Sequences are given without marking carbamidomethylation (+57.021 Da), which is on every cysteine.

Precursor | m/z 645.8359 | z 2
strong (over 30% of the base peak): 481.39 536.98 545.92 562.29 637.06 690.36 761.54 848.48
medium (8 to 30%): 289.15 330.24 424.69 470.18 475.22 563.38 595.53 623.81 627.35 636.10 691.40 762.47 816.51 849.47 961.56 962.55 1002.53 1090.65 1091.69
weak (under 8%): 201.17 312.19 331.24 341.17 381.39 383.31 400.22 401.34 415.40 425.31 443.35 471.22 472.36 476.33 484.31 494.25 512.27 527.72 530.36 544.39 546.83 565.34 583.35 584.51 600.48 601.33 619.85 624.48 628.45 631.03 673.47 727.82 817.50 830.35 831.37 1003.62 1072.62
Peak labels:
* 201.17 = b2
* 289.15 = y3
* 312.19 = b3-H2O
* 330.24 = b3
* 381.39 = y8²⁺
* 400.22 = y4-H2O
* 415.40 = a4
* 424.69 = y9²⁺
* 425.31 = b4-H2O
* 443.35 = b4
* 475.22 = y5
* 476.33 = y5 iso1
* 481.39 = y10²⁺
* 512.27 = b5-H2O
* 530.36 = b5
* 536.98 = y11-H2O²⁺
* 544.39 = y6-H2O
* 545.92 = y11²⁺
* 562.29 = y6
* 563.38 = y6 iso1
* 583.35 = b6-H2O
* 584.51 = b6-H2O iso1
* 595.53 = y12²⁺
* 601.33 = b6
* 637.06 = parent-H2O²⁺
* 673.47 = y7-NH3
* 690.36 = y7
* 691.40 = y7 iso1
* 761.54 = y8
* 762.47 = y8 iso1
* 816.51 = b8
* 817.50 = b8 iso1
* 831.37 = y9-NH3
* 848.48 = y9
* 849.47 = y9 iso1
* 961.56 = y10
* 962.55 = y10 iso1
* 1002.53 = b10
* 1003.62 = b10 iso1
* 1072.62 = y11-H2O
* 1090.65 = y11
* 1091.69 = y11 iso1
Putative peptide: TVELSAKSGEGGR
Estimated probability: 99%
Molecular formula: C52H91N17O21
Theoretical neutral mass: 1289.6575 Da
Matched intensity: 87%
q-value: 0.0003
Protein's organism: Bacillus subtilis
Residues the ladder does not order: G9-E10, G11-R13

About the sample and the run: In terms of species, the sample is from Bacillus subtilis subsp. subtilis str. 168. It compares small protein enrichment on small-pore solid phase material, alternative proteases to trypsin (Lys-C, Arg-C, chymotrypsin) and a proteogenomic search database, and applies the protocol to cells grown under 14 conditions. Experimental condition: strain: 168 trp+; material: cells (intracellular proteins); extract: Arg-C digest; method: LTQ Orbitrap Elite, CID. Proteins were proteolysed with trypsin. The fragments were produced by CID. Fragment masses are of low resolution, good to about 0.5 m/z.